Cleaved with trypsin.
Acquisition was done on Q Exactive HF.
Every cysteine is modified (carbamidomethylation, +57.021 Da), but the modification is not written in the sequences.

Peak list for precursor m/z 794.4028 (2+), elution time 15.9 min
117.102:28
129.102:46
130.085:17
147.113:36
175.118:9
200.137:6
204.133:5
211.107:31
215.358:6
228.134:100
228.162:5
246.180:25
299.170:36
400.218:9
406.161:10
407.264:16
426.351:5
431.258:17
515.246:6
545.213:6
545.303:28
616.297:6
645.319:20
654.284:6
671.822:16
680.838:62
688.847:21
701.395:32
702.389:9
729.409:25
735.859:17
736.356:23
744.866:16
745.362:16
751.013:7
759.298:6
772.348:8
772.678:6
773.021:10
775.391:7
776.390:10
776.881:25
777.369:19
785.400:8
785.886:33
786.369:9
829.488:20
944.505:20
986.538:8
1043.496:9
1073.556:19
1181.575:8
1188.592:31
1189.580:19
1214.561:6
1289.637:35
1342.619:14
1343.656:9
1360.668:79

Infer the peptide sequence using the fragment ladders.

The neutral mass of the precursor (m/z 794.4028, 2+) is 1586.791 Da.

Here is the y series, read from the C-terminus and starting from water plus a proton (19.018):
y1 147.113: +128.095 = K
y2 246.180: +99.067 = V
y4 431.258: +185.078 = a gap, perhaps A + N, or G + Q
y5 545.303: +114.045 = N
y? 701.395: +156.092 = a gap, perhaps R, or G + V
y? 829.488: +128.093 = K
y? 944.505: +115.017 = D
y? 1073.556: +129.051 = E
y? 1188.592: +115.036 = D
y? 1289.637: +101.045 = T
y? 1360.668: +71.031 = A
The last y ion falls 227.13 short of MH+, which corresponds to a gap, perhaps A + R, or L/I + N, or Q + V

Beginning at a proton (1.007), read the b ions from the N-terminus:
b2 228.134: +227.127 = a gap, perhaps A + R, or L/I + N, or Q + V
b3 299.170: +71.036 = A
b4 400.218: +101.048 = T
b5 515.246: +115.028 = D
b? 1043.496: +528.250 = a gap, left open
b? 1214.561: +171.065 = a gap, perhaps G + N
b? 1342.619: +128.058 = Q
How far from the last b ion to MH+ minus water? 227.17 = a gap, perhaps K + V

b 1214.561 plus y 431.258 differs from the neutral mass plus two protons by 57.01 = G

Together the steps give (227.127 Da)ATDEDK(156.092 Da)NGQVK, with each open stretch written as its mass.

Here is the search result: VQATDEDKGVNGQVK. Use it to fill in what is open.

Gap 227.127 -> VQ (227.127)
Gap 156.092 -> GV (156.090)
The whole peptide comes to 1586.790 Da, against 1586.791 measured.

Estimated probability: 99%
Marked peaks: 228.134: b2; 1360.668: y13; 680.838: y13++; 129.102: y1-H2O; 299.170: b3; 147.113: y1; 1289.637: y12; 785.886: p-NH3++; 701.395: y7; 211.107: b2-NH3; 1188.592: y11; 545.303: y5; 246.180: y2; 736.356: y14-NH3++; 944.505: y9; 645.319: y12++; 829.488: y8; 1073.556: y10; 431.258: y4; 130.085: y1-NH3; 735.859: y14-H2O++; 745.362: y14++ isotope; 744.866: y14++; 1342.619: b13; 400.218: b4; 1043.496: b10; 785.400: p-H2O++; 1214.561: b12; 200.137: a2; 515.246: b5